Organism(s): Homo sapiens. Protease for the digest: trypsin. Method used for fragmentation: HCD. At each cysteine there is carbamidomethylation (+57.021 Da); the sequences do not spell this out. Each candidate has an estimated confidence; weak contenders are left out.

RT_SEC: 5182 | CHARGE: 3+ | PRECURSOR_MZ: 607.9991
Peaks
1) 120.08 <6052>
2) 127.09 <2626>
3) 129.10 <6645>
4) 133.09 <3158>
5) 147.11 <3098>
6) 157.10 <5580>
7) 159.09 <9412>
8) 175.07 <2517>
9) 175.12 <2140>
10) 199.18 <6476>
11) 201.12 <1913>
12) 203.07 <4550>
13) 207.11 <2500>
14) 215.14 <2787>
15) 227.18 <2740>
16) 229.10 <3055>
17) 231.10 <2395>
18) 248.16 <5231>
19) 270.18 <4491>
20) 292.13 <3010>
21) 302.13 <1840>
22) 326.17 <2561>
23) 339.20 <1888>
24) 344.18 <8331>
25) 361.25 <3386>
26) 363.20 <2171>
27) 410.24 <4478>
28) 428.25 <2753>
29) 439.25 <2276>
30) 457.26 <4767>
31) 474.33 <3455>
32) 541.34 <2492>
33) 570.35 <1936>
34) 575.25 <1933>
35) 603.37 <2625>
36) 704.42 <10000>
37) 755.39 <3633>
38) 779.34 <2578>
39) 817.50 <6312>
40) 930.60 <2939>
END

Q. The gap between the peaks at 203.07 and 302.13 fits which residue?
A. Taking the difference yields 99.06, in agreement with valine (V), residue mass 99.07.

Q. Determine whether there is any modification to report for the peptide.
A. No, none to report.

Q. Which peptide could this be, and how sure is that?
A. SDVWSFGILLTELITK, 90%

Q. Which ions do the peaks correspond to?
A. 120.08 is imm(F) | 129.10 is y1-H2O+ | 147.11 is y1+ | 159.09 is imm(W) | 175.07 is a2+ | 199.18 is internal IL-CO | 203.07 is b2+ | 215.14 is internal LT | 227.18 is internal IL | 231.10 is internal TE | 248.16 is y2+ | 292.13 is internal SFG | 302.13 is b3+ | 326.17 is internal LTE-H2O | 344.18 is internal LTE | 361.25 is y3+ | 457.26 is internal LLTE | 474.33 is y4+ | 575.25 is b5+ | 603.37 is y5+ | 704.42 is y6+ | 779.34 is b7+ | 817.50 is y7+ | 930.60 is y8+

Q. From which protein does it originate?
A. Tyrosine-protein kinase Fgr (FGR, P09769), residues 439 to 454.

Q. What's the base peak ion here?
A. At m/z 704.42: y6+, corresponding to the last 6 residues (TELITK), charge 1+.

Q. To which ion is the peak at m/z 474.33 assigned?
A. Identity of m/z 474.33: y4+ - the last 4 residues (LITK), charge 1+.